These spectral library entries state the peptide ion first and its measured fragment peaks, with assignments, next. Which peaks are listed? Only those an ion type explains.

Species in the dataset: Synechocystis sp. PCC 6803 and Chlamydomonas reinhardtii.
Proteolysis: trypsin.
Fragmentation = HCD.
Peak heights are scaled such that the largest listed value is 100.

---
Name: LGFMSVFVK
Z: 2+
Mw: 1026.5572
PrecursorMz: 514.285
mz_values: [120.081, 147.112, 171.112, 246.180, 393.249, 579.346, 710.387, 857.461, 914.481]
intensity_values: [100, 18, 27, 19, 22, 32, 34, 30, 71]
ion: ["imm(F)", "y1", "b2", "y2", "y3", "y5", "y6", "y7", "y8"]
ID confidence: secure, 99%